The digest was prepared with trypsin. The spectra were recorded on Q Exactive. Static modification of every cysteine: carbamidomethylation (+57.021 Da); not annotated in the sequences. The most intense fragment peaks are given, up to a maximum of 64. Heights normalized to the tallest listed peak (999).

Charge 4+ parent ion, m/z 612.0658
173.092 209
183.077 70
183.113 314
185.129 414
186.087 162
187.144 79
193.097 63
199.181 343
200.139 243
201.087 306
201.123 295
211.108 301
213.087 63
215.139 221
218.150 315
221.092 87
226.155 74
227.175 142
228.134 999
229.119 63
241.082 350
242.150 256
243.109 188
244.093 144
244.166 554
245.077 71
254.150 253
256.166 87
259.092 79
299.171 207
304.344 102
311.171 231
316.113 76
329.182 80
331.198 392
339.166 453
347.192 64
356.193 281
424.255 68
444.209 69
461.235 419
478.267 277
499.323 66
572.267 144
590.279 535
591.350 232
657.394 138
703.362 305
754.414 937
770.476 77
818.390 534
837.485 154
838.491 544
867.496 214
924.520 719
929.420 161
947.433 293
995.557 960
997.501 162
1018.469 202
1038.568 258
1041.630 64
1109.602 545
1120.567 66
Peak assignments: 218.150 -> y2 | 347.192 -> y3 | 461.235 -> y4 | 590.279 -> y5 | 703.362 -> y6 | 818.390 -> y7 | 947.433 -> y8 | 1018.469 -> y9 | 499.323 -> b4 | 657.394 -> b6 | 770.476 -> b7 | 1041.630 -> b10 | 200.139 -> y2-H2O | 201.123 -> y2-NH3 | 329.182 -> y3-H2O | 444.209 -> y4-NH3 | 572.267 -> y5-H2O | 929.420 -> y8-H2O | 316.113 -> AED internal
Proposed sequence: KKLEGTIGTLQEEAEDLENEAK
Assignment confidence: 0.99
Runners-up: -
Precursor mass error: +2.4 ppm | Intensity explained: 24% | Cleavages seen: 12 of 21 | Order taken from the database: K1-E4, G5-T6, G8-L10, Q11-E13, A21-K22